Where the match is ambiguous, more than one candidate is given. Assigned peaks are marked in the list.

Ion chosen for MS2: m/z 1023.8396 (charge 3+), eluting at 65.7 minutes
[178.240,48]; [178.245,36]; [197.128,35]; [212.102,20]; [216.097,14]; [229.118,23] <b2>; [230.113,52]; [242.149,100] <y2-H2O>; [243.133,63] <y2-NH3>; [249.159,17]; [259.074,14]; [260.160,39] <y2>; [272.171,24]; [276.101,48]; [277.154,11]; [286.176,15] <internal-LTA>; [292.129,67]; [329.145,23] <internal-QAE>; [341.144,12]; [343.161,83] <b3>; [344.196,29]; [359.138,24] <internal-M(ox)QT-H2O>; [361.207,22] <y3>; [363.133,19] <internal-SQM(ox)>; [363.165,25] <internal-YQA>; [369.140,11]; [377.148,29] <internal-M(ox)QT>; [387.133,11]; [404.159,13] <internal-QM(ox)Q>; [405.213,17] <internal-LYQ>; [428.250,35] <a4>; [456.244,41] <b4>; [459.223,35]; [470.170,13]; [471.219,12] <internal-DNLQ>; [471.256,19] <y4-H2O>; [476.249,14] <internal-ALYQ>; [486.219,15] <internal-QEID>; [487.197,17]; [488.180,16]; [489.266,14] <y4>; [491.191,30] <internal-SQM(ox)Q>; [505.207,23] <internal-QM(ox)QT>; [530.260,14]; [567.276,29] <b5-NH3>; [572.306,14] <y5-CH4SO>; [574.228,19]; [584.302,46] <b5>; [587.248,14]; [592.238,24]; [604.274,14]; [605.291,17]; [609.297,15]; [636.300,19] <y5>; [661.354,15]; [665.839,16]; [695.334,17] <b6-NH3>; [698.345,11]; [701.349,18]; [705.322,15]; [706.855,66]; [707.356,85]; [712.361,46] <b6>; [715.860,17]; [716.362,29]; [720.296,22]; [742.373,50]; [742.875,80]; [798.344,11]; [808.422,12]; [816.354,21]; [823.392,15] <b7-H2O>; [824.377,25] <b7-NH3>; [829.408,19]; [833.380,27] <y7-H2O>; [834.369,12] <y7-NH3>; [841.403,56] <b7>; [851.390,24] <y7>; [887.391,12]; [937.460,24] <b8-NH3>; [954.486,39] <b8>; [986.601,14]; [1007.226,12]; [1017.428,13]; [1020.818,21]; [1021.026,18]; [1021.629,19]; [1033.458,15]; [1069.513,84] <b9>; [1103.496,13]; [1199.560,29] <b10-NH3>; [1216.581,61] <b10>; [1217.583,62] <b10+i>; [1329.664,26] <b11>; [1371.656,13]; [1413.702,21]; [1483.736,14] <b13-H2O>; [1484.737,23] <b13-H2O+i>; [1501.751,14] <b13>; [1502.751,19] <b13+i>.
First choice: LDNLQQEIDFLTALYQAELSQM(ox)QTQI [secure]
Modified residues: oxidation on M22; Calculated mass: 3068.5012 Da; Precursor mass error: -1.4 ppm; Matched intensity: 52%; Cleavages seen: 16 of 25; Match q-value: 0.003; Source protein: Keratin, type II cytoskeletal 1 (KRT1, P04264); Measured neutral mass: 3068.497 Da; Specificity: one end was not made by the enzyme; Stretches of unproven order: L1-D2, T12-A13, L14-L19, S20-Q21, Q25-I26

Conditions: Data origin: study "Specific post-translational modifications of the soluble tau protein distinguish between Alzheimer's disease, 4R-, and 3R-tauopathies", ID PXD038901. Source species: Homo sapiens. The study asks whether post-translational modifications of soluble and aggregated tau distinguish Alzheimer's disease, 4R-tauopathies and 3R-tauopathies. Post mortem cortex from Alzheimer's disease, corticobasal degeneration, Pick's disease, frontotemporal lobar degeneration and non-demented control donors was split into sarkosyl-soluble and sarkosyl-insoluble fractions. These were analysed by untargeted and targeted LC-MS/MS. Conditions of this sample: material: post mortem brain cortex. Proteolysis: trypsin. Data were collected with HCD fragmentation on Orbitrap Fusion Lumos.